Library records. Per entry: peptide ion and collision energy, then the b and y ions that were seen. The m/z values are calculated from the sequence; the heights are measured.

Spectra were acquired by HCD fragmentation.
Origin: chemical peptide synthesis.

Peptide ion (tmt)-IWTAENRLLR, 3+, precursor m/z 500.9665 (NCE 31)
- {175.1190, 300} y1
- {288.2030, 40} y2
- {336.2192, 999} y5++
- {343.2543, 120} b1
- {401.2871, 80} y3
- {436.2591, 20} y7++
- {486.7829, 30} y8++
- {529.3336, 100} b2
- {550.8062, 120} b7++
- {579.8226, 180} y9++
- {607.3481, 110} b8++
- {630.3813, 130} b3
- {663.8902, 250} b9++
- {701.4184, 130} b4
- {830.4610, 300} b5

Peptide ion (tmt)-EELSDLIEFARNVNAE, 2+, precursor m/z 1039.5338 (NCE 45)
- {148.0604, 40} y1
- {219.0975, 20} y2
- {333.1405, 60} y3
- {359.2128, 729} b1
- {488.2554, 729} b2
- {601.3395, 180} b3
- {688.3715, 100} b4
- {702.3529, 40} y6
- {773.3900, 60} y7
- {803.3984, 999} b5
- {916.4825, 370} b6
- {920.4584, 100} y8
- {1029.5665, 120} b7
- {1049.5011, 30} y9
- {1158.6091, 90} b8
- {1162.5851, 30} y10
- {1275.6692, 90} y11
- {1305.6776, 10} b9

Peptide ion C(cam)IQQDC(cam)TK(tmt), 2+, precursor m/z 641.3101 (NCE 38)
- {274.1220, 779} b2
- {376.2757, 809} y1
- {402.1806, 420} b3
- {477.3234, 739} y2
- {637.3541, 939} y3
- {752.3810, 999} y4
- {880.4396, 829} y5
- {1008.4982, 460} y6

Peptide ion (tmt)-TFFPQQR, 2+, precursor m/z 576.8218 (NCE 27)
- {175.1190, 669} y1
- {303.1775, 70} y2
- {331.2179, 430} b1
- {431.2361, 10} y3
- {478.2863, 310} b2
- {528.2889, 320} y4
- {625.3547, 999} b3
- {675.3573, 140} y5
- {722.4075, 20} b4
- {822.4257, 250} y6
- {850.4661, 210} b5
- {978.5247, 150} b6